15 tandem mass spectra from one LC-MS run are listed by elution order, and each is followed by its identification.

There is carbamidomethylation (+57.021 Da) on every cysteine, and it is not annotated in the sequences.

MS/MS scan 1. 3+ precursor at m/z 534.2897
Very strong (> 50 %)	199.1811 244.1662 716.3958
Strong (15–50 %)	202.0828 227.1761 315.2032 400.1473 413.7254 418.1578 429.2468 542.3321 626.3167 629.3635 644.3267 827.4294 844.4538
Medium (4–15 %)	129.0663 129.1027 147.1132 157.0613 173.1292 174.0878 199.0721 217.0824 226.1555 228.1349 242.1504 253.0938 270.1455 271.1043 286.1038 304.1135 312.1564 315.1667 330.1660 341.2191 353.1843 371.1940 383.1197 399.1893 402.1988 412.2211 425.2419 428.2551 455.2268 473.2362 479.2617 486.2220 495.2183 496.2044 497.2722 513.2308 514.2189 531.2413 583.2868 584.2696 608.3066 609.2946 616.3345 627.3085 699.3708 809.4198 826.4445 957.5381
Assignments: 716.3958 y7; 244.1662 y2; 199.1811 a2; 827.4294 y8-17; 629.3635 y6; 429.2468 y4; 844.4538 y8; 626.3167 b6-18; 202.0828 int. NS; 644.3267 b6; 315.2032 y3; 227.1761 b2; 542.3321 y5; 413.7254 y8-18^2; 418.1578 int. NSSE; 341.2191 b3; 315.1667 int. INS; 826.4445 y8-18; 226.1555 y2-18; 228.1349 int. IN; 412.2211 y4-17; 147.1132 y1; 312.1564 int. SEI-18; 217.0824 int. SE; 957.5381 y9; 428.2551 b4; 199.0721 int. SE-18; 129.1027 y1-18; 174.0878 int. NS-28; 286.1038 int. SSE-18; 497.2722 b5-18; 402.1988 int. INSS; 242.1504 int. IQ; 371.1940 int. EIQ; 330.1660 int. SEI; 616.3345 a6; 304.1135 int. SSE; 353.1843 int. EIQ-18; 699.3708 y7-17
Potential peptides:
  LINSSEIQSSINAPK	almost certain
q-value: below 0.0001 | Measured neutral mass: 1599.847 Da | Residues whose order the peaks leave open: S5-E6

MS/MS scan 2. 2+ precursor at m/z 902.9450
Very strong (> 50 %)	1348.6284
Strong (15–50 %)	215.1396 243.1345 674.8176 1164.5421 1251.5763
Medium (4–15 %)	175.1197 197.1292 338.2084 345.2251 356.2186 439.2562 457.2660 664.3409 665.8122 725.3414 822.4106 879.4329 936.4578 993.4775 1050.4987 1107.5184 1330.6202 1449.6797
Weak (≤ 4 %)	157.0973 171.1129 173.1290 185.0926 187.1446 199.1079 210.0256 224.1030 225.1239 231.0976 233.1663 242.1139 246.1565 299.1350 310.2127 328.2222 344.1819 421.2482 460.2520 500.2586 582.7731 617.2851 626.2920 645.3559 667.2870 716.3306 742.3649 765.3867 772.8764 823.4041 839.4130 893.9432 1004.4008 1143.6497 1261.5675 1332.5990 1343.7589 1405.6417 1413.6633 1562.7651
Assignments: 1348.6284 y16; 674.8176 y16^2; 215.1396 a2; 243.1345 b2; 1251.5763 y15; 1164.5421 y14; 345.2251 y3; 439.2562 b4-18; 725.3414 y17^2; 1449.6797 y17; 356.2186 b3; 993.4775 y11; 1050.4987 y12; 1107.5184 y13; 338.2084 b3-18; 936.4578 y10; 457.2660 b4; 664.3409 y6; 879.4329 y9; 1330.6202 y16-18; 175.1197 y1; 665.8122 y16-18^2; 822.4106 y8; 185.0926 int. PS; 246.1565 y2; 157.0973 int. PS-28; 460.2520 y4; 225.1239 b2-18; 765.3867 y7; 1562.7651 y18; 716.3306 y17-18^2; 626.2920 y15^2; 242.1139 int. PSG; 171.1129 int. VA; 224.1030 int. PSG-18; 199.1079 int. TP; 299.1350 int. PSGG; 328.2222 a3; 617.2851 y15-18^2; 893.9432 precursor-18^2; 582.7731 y14^2; 772.8764 y18-18^2
Potential peptides:
  ELLTPSGGGGGGGTGFDVAR	almost certain
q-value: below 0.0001 | Measured neutral mass: 1803.875 Da | Residues whose order the peaks leave open: E1-L2, G15-F16

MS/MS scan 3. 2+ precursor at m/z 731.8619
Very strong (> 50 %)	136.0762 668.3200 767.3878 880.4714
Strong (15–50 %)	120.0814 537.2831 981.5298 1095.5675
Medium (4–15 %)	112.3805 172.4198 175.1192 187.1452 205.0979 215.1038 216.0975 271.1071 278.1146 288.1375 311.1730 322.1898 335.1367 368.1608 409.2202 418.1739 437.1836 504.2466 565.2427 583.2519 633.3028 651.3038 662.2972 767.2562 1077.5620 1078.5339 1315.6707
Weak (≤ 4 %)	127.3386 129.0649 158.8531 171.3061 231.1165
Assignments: 767.3878 y7; 136.0762 Imm-Y; 668.3200 y6; 880.4714 y8; 981.5298 y9; 120.0814 Imm-F; 537.2831 y5; 1095.5675 y10; 1078.5339 y10-17; 205.0979 b2; 175.1192 y1; 1077.5620 y10-18; 409.2202 y3; 216.0975 int. NT; 565.2427 b5-18; 368.1608 b3; 583.2519 b5; 278.1146 int. YN; 322.1898 y2; 335.1367 int. GYN; 288.1375 int. VMG; 231.1165 int. VM; 129.0649 int. GA
Potential peptides:
  FGYNTIVMGASFR	almost certain
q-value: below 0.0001 | Measured neutral mass: 1461.709 Da | Residues whose order the peaks leave open: F1-G2, G9-A10

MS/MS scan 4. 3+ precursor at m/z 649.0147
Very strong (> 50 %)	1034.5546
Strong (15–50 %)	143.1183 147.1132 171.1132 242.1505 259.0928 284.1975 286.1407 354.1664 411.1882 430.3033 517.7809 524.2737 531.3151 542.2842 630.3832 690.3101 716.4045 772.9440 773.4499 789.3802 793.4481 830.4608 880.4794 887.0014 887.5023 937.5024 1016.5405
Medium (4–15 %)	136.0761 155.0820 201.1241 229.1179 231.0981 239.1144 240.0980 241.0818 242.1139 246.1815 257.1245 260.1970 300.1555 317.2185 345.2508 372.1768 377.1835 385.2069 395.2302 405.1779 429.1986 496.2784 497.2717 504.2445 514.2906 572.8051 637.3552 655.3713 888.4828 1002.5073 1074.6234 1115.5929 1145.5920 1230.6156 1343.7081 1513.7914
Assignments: 1034.5546 y10; 143.1183 int. LG-28; 531.3151 y5; 411.1882 b4-18; 542.2842 b5; 630.3832 y6; 171.1132 int. LG; 517.7809 y10^2; 937.5024 y9; 147.1132 y1; 354.1664 b3-18; 793.4481 y7; 524.2737 b5-18; 242.1505 int. LQ; 880.4794 y8; 286.1407 int. VGE; 284.1975 int. LGL; 259.0928 b2; 1016.5405 y10-18; 655.3713 b6; 514.2906 y5-17; 136.0761 Imm-Y; 231.0981 a2; 246.1815 y2; 429.1986 b4; 572.8051 y11-18^2; 257.1245 int. QQ; 241.0818 b2-18; 1145.5920 y11-17; 229.1179 int. EV; 637.3552 b6-18; 385.2069 int. VGEV; 242.1139 int. PGS; 504.2445 int. PGSYV; 405.1779 int. PGSY; 300.1555 int. ELG; 201.1241 int. EV-28; 345.2508 y3; 155.0820 int. PG; 372.1768 b3
Potential peptides:
  EELGLLQQPGSYVGEVVK	almost certain
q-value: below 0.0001 | Measured neutral mass: 1944.022 Da | Residues whose order the peaks leave open: G14-E15

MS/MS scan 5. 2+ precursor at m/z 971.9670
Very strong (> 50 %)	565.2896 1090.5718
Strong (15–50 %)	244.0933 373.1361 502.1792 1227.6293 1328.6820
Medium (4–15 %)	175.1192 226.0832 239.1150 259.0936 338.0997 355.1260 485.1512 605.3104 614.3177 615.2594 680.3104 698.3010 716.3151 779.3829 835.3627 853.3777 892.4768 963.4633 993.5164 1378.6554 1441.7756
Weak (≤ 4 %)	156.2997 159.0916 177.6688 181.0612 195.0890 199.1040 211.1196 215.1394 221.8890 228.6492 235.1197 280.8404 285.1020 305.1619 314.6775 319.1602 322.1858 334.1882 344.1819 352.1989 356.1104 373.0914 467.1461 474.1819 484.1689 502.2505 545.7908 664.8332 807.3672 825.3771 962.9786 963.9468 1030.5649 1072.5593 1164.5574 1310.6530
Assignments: 1090.5718 y9; 565.2896 y4; 502.1792 b4; 373.1361 b3; 1227.6293 y10; 1328.6820 y11; 244.0933 b2; 226.0832 b2-18; 853.3777 b7; 835.3627 b7-18; 615.2594 b5; 716.3151 b6; 1441.7756 y12; 698.3010 b6-18; 1378.6554 b12; 175.1192 y1; 779.3829 y6; 993.5164 y8; 963.4633 precursor-17^2; 614.3177 y10^2; 680.3104 y5; 605.3104 y10-18^2; 485.1512 b4-17; 259.0936 int. EE; 355.1260 b3-18; 892.4768 y7; 239.1150 int. TH; 484.1689 b4-18; 211.1196 int. TH-28; 215.1394 int. IT; 352.1989 int. ITH; 356.1104 b3-17; 235.1197 int. HP; 1072.5593 y9-18; 962.9786 precursor-18^2; 825.3771 a7; 664.8332 y11^2; 1164.5574 b10; 1310.6530 y11-18; 159.0916 Imm-W; 474.1819 a4; 305.1619 y2-17; 334.1882 int. ITH-18; 545.7908 y9^2; 344.1819 int. EIT; 322.1858 y2
Potential peptides:
  [Acetyl]-SNEEITHPTIVDGWFR	almost certain
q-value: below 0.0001 | Measured neutral mass: 1941.919 Da | Residues whose order the peaks leave open: S1-N2, G13-W14

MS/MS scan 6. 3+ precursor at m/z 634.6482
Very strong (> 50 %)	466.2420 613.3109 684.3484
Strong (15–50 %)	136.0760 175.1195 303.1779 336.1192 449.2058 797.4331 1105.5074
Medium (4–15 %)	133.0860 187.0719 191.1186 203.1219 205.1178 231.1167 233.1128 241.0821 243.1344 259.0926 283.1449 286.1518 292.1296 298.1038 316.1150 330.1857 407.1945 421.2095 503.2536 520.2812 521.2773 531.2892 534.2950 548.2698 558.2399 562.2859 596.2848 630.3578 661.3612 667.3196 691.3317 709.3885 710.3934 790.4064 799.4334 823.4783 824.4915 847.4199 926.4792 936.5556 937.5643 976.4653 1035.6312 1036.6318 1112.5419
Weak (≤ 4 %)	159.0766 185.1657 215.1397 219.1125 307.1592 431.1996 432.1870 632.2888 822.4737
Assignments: 684.3484 y5; 613.3109 y4; 466.2420 y3; 797.4331 y6; 136.0760 Imm-Y; 449.2058 int. DGYI; 1105.5074 b10; 175.1195 y1; 303.1779 y2; 336.1192 int. DGY; 520.2812 a5; 976.4653 b9; 286.1518 y2-17; 926.4792 y7; 187.0719 int. EG; 548.2698 b5; 292.1296 int. YQ; 316.1150 int. EGE; 790.4064 b7; 191.1186 int. AF-28; 1112.5419 y9; 661.3612 b6; 847.4199 b8; 243.1344 int. LE; 667.3196 y5-17; 298.1038 int. EGE-18; 596.2848 y4-17; 259.0926 int. EE; 241.0821 int. EE-18; 307.1592 y4^2; 215.1397 int. LE-28; 219.1125 int. AF; 159.0766 int. EG-28
Potential peptides:
  VDGYILEGEELAFYQR	almost certain
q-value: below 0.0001 | Measured neutral mass: 1900.923 Da | Residues whose order the peaks leave open: V1-I5

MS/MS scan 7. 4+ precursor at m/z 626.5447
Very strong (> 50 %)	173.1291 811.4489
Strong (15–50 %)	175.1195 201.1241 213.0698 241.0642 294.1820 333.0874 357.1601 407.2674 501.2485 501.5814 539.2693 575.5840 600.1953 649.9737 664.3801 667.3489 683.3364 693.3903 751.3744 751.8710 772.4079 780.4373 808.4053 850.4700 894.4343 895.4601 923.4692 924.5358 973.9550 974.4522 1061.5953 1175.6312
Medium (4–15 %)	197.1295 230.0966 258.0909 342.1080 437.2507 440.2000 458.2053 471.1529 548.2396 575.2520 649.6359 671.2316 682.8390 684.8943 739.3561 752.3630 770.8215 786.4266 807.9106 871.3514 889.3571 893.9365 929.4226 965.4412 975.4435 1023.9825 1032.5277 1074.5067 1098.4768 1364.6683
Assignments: 357.1601 b3; 974.4522 y16^2 M+1; 294.1820 y2; 895.4601 y7; 973.9550 y16^2; 751.8710 y12^2 M+1; 751.3744 y12^2; 649.9737 y16^3 M+1; 780.4373 y6; 894.4343 y15^2 M+1; 539.2693 b5-18; 333.0874 int. CGD; 501.5814 y12^3 M+1; 683.3364 y11^2 M+1; 667.3489 y5; 575.5840 b15^3 M+1; 407.2674 y3; 501.2485 y12^3; 808.4053 y13^2 M+1; 893.9365 y15^2; 682.8390 y11^2; 871.3514 b8-18; 458.2053 b4; 807.9106 y13^2; 258.0909 b2; 1364.6683 y11; 575.2520 b15^3; 440.2000 b4-18; 230.0966 a2; 1032.5277 y8; 649.6359 y16^3; 965.4412 y16-17^2; 889.3571 b8
Potential peptides:
  CPVTVCGDIHGQFHDLMELFK	almost certain
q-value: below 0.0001 | Measured neutral mass: 2502.150 Da | Residues whose order the peaks leave open: C1-P2, G7-D8, G11-F13, M17-E18, F20-K21

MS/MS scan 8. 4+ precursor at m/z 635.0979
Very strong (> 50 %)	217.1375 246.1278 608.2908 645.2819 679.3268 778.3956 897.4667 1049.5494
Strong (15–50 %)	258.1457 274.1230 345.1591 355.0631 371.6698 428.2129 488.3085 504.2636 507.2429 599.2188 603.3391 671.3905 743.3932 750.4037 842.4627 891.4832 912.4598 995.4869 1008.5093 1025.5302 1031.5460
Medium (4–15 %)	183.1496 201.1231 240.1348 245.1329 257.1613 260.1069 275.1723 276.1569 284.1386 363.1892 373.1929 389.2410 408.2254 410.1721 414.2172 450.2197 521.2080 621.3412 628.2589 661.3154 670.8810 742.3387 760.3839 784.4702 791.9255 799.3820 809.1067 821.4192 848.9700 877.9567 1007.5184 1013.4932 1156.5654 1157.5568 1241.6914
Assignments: 671.3905 y5; 258.1457 b3; 842.4627 b8; 743.3932 b7; 240.1348 b3-18; 791.9255 y13^2; 201.1231 b2; 784.4702 y6; 275.1723 y2; 257.1613 y2-18
Potential peptides:
  LSGVKEEVINEGTHFLIPWLQK	highly likely
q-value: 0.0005 | Measured neutral mass: 2536.362 Da | Residues whose order the peaks leave open: L1-S2, V4-E7, N10-L16, P18-L20, Q21-K22

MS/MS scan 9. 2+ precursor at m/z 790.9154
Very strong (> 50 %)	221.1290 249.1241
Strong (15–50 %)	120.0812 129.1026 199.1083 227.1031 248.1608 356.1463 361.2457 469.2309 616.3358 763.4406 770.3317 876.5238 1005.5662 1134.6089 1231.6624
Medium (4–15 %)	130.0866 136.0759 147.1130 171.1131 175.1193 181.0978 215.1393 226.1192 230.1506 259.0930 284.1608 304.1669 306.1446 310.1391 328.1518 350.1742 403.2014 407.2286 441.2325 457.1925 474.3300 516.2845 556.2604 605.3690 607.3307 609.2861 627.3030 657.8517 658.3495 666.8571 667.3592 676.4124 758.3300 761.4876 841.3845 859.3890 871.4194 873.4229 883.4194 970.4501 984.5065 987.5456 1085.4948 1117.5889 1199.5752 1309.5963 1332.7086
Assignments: 221.1290 a2; 249.1241 b2; 616.3358 y11^2; 763.4406 y7; 1231.6624 y11; 356.1463 int. PEE; 1005.5662 y9; 227.1031 int. PE; 199.1083 int. TP; 876.5238 y8; 120.0812 Imm-F; 248.1608 y2; 361.2457 y3; 1134.6089 y10; 129.1026 y1-18; 469.2309 int. PEEI; 350.1742 b3; 147.1130 y1; 676.4124 y6; 667.3592 y12^2 M+1; 474.3300 y4; 627.3030 int. PEEISA; 310.1391 int. TPE-18; 403.2014 int. ISAM; 1332.7086 y12; 658.3495 y12-17^2; 605.3690 y5; 666.8571 y12^2; 657.8517 y12-18^2; 171.1131 int. TP-28; 457.1925 int. TPEE; 328.1518 int. TPE; 181.0978 int. TP-18; 259.0930 int. EE; 607.3307 y11-18^2; 130.0866 y1-17; 556.2604 int. PEEIS; 230.1506 y2-18; 1117.5889 y10-17; 215.1393 int. LT
Potential peptides:
  TFTPEEISAMILTK	almost certain
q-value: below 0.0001 | Measured neutral mass: 1579.816 Da | Residues whose order the peaks leave open: T1-F2

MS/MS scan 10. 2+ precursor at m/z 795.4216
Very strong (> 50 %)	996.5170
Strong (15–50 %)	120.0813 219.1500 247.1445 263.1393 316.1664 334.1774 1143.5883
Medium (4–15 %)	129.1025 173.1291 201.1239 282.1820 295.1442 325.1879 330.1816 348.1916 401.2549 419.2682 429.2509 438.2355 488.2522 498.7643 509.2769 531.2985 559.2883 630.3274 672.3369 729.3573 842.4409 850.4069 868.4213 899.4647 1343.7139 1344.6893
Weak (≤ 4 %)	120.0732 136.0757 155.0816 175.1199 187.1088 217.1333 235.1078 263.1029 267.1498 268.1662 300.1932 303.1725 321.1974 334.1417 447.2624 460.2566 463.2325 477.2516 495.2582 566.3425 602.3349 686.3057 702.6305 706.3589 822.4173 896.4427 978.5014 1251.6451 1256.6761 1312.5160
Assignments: 996.5170 y10; 120.0813 Imm-F; 219.1500 a2; 316.1664 b3-18; 334.1774 b3; 247.1445 b2; 1143.5883 y11; 899.4647 y9; 729.3573 y7; 429.2509 b4-18; 509.2769 y5; 1343.7139 y13; 498.7643 y10^2; 348.1916 int. SLF; 438.2355 y4; 201.1239 int. SL; 559.2883 int. PGLGYA; 330.1816 int. SLF-18; 672.3369 y6; 842.4409 y8; 173.1291 int. SL-28; 282.1820 int. VSL-18; 419.2682 a4; 488.2522 int. PGLGY; 129.1025 y1-18; 325.1879 int. PGLG; 235.1078 int. YA; 136.0757 Imm-Y; 155.0816 int. PG; 447.2624 b4; 1256.6761 y12; 268.1662 int. PGL; 187.1088 int. VS; 300.1932 int. VSL
Potential peptides:
  FVSLFPGLGYAAGYK	almost certain
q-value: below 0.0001 | Measured neutral mass: 1588.829 Da | Residues whose order the peaks leave open: F1-V2, A12-K15

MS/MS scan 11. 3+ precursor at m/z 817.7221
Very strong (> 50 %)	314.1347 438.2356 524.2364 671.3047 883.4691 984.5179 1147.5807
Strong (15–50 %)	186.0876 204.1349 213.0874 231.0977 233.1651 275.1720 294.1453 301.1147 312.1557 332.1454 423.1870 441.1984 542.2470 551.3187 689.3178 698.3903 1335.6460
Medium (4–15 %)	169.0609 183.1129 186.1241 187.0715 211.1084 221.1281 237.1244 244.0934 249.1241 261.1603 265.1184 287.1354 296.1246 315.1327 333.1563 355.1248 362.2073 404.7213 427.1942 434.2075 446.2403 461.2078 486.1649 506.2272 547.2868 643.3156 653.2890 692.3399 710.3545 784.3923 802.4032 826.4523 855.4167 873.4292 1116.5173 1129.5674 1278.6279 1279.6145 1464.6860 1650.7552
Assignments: 524.2364 b5-18; 438.2356 y4; 883.4691 y8; 984.5179 y9; 671.3047 b6-18; 314.1347 int. TET-18; 1147.5807 y10; 312.1557 b3; 542.2470 b5; 275.1720 y3; 213.0874 int. TE-18; 204.1349 y2; 231.0977 int. TE; 698.3903 y6; 551.3187 y5; 1335.6460 y12; 423.1870 b4-18; 294.1453 b3-18; 689.3178 b6; 441.1984 b4; 233.1651 int. FI-28; 332.1454 int. TET; 186.0876 int. AN; 301.1147 int. NEG; 333.1563 int. GQF; 244.0934 int. NE; 802.4032 b7; 249.1241 int. TF; 261.1603 int. FI; 315.1327 int. ANE; 183.1129 a2; 784.3923 b7-18; 1278.6279 y11; 287.1354 int. TGQ; 826.4523 y7; 221.1281 int. TF-28; 434.2075 int. TGQF; 1116.5173 b10; 211.1084 b2; 265.1184 int. YT; 1129.5674 y10-18; 237.1244 int. YT-28; 169.0609 int. EG-18; 186.1241 y2-18; 446.2403 int. FIAN; 873.4292 b8; 1464.6860 y13; 187.0715 int. EG; 362.2073 int. TFI
Potential peptides:
  [Gln->pyro-Glu]-QVTETFIANEGMYTGQFIYAGK	almost certain
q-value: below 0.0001 | Measured neutral mass: 2450.144 Da | Residues whose order the peaks leave open: Q1-V2, G21-K22

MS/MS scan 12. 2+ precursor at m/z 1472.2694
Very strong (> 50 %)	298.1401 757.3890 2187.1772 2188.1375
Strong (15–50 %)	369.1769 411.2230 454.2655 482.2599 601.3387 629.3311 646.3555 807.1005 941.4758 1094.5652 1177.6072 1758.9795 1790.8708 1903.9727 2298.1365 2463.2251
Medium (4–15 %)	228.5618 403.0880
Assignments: 757.3890 b7; 298.1401 b3; 2188.1375 b22-17; 941.4758 b9; 369.1769 b4; 482.2599 b5; 629.3311 b6; 1177.6072 y10; 1903.9727 b19; 454.2655 a5; 601.3387 a6; 1094.5652 b22-17^2; 411.2230 int. PEAL
Potential peptides:
  APEALFQPSVLGLESGGIHVTTFNSIMK	highly likely
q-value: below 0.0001 | Measured neutral mass: 2942.524 Da | Residues whose order the peaks leave open: A1-E3, P8-S9, V10-I18, V20-K28

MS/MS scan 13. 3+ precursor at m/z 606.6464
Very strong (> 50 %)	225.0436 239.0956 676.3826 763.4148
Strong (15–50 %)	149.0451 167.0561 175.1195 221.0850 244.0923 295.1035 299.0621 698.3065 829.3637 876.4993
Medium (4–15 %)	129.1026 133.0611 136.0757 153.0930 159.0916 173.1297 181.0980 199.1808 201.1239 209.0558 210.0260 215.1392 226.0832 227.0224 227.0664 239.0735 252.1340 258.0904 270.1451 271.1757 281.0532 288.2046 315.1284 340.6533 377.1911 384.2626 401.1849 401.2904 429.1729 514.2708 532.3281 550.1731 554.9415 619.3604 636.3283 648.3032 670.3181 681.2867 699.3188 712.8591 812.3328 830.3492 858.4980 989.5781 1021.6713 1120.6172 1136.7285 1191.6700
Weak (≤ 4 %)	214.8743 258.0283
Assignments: 763.4148 y7; 676.3826 y6; 876.4993 y8; 244.0923 b2; 698.3065 b7; 175.1195 y1; 829.3637 b8; 989.5781 y9; 532.3281 y4; 1191.6700 y11; 429.1729 b4; 401.2904 y3; 619.3604 y5; 1120.6172 y10; 858.4980 y8-18; 812.3328 b8-17; 270.1451 int. PTA; 252.1340 int. PTA-18; 315.1284 b3; 227.0664 b2-17; 201.1239 int. LS; 514.2708 int. PTAML; 670.3181 a7; 401.1849 int. PTAM; 226.0832 b2-18; 173.1297 int. LS-28; 288.2046 y2; 681.2867 b7-17; 271.1757 y2-17; 384.2626 y3-17
Potential peptides:
  DQANPTAMLLSGSMLLR	almost certain
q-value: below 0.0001 | Measured neutral mass: 1816.917 Da | Residues whose order the peaks leave open: D1-Q2, P5-T6

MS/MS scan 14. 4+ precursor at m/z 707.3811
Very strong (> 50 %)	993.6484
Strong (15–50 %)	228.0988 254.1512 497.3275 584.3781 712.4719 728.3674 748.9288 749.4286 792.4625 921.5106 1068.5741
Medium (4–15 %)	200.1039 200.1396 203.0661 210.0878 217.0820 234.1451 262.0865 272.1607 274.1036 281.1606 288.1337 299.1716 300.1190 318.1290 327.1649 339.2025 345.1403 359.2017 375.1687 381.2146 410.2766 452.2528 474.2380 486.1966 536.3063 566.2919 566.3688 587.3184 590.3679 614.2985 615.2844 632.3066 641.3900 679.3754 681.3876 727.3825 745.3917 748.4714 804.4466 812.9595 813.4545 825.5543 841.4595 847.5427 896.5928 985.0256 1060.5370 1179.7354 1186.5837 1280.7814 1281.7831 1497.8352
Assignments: 993.6484 y9; 584.3781 y5; 497.3275 y9^2; 749.4286 y13^2 M+1; 748.9288 y13^2; 712.4719 y6; 254.1512 b3-18; 728.3674 b7-17; 745.3917 b7; 804.4466 y14-17^2; 1179.7354 y10; 590.3679 y10^2; 262.0865 int. M[Oxidation]N; 985.0256 y18^2; 274.1036 int. SDA; 813.4545 y14^2 M+1; 727.3825 b7-18; 896.5928 y8; 825.5543 y7; 339.2025 int. PQL; 345.1403 int. QSE; 272.1607 b3; 615.2844 b6-17; 1281.7831 y11 M+1; 318.1290 int. SET; 288.1337 int. TW; 1280.7814 y11; 200.1039 int. AQ; 474.2380 int. IVM[Oxidation]N; 632.3066 b6; 375.1687 int. M[Oxidation]NL; 300.1190 int. SET-18; 812.9595 y14^2; 410.2766 int. PAIK; 1060.5370 b10; 217.0820 int. SE; 614.2985 b6-18; 203.0661 int. SD; 841.4595 b8-17
Potential peptides:
  GTIVM[Oxidation]NLLSDAAQSETWPAIKPQLVK	almost certain
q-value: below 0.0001 | Measured neutral mass: 2825.495 Da | Residues whose order the peaks leave open: G1-I3, V4-N6, S9-D10, S14-E15, P22-K26
Probably mixed in: GSTVFEIINAFSK, 2+, precursor 706.87. Ions: 234.1451 y2; 381.2146 y3; 452.2528 y4; 566.2919 y5; 679.3754 y6; 792.4625 y7; 921.5106 y8; 1068.5741 y9

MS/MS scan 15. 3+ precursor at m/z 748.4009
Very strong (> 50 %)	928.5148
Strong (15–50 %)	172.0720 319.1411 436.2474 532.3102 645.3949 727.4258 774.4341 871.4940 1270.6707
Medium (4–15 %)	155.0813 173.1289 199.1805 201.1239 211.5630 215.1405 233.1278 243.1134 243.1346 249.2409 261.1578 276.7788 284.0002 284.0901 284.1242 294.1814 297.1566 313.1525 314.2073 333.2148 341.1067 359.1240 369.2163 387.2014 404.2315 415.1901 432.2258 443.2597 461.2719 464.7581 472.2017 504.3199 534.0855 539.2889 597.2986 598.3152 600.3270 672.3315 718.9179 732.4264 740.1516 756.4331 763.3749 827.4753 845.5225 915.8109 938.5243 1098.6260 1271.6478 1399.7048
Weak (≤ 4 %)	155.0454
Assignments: 928.5148 y9; 871.4940 y8; 319.1411 b3; 532.3102 y5; 645.3949 y6; 436.2474 y8^2; 172.0720 b2; 1270.6707 y13; 774.4341 y7; 432.2258 b4; 284.1242 int. GPE; 461.2719 y4; 333.2148 y3; 464.7581 y9^2; 201.1239 int. SL; 756.4331 y7-18; 1098.6260 y11; 443.2597 y4-18; 1399.7048 y14; 404.2315 a4; 598.3152 y12-18^2; 155.0813 int. GP; 243.1346 int. IE; 827.4753 b8-17; 173.1289 int. SL-28; 314.2073 int. SLI; 215.1405 int. IE-28; 155.0454 b2-17
Potential peptides:
  GNFLVSLIEGDGIGPEIAQSVK	almost certain
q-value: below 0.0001 | Measured neutral mass: 2242.181 Da | Residues whose order the peaks leave open: G1-N2, V5-I8, G10-D11, G12-I13, S20-K22

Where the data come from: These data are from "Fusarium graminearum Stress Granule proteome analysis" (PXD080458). The biological source of the sample is Fusarium graminearum. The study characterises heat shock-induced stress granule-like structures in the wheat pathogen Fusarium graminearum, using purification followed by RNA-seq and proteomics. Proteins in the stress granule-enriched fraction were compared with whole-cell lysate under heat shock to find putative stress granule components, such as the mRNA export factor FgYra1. Recorded for this sample: extract: stress granule-enriched fraction. The proteins were cleaved with trypsin. Analysis was carried out on Q Exactive.